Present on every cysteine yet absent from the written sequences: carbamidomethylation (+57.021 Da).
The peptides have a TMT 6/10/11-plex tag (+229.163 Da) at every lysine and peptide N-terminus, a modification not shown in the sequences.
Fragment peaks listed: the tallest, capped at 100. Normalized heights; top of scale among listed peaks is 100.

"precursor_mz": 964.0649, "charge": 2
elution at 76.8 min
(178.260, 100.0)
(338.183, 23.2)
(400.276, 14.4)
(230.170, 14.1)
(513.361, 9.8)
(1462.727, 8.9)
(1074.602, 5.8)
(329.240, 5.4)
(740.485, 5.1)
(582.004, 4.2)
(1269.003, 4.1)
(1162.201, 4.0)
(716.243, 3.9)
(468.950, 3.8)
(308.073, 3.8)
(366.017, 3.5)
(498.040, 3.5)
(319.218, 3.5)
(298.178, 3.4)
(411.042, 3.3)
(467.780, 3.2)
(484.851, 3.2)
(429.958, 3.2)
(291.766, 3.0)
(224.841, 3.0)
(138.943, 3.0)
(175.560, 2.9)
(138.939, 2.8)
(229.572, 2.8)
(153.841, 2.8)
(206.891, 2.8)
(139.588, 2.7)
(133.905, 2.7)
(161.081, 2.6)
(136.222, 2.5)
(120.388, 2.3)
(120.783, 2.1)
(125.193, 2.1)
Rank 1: VALLNNPLSIIPDYR
Probability: 90%
Mods: only the fixed ones
Elemental formula: C86[13C]4H148N21[15N]O24
Monoisotopic mass: 1926.1141 Da
Cleavages seen: 5 of 14
Protein: Nischarin (Nisch, A0A9J7EWY4)
Neutral mass: 1926.115 Da
What each peak is:
* 338.183 = y2
* 400.276 = b2
* 230.170 = tag ion
* 513.361 = b3
* 329.240 = b1
* 740.485 = b5
* 298.178 = internal PLS

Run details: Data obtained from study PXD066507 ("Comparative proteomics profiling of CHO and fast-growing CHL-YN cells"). The biological material was derived from Cricetulus griseus. Experimental condition: tmt channels: CHO-K1-IgG cells, CHL-YN-IgG cells, lung tissue (triplicates); fraction: 23. Digestion of the proteins employed trypsin. Setup: Orbitrap Fusion Lumos, HCD.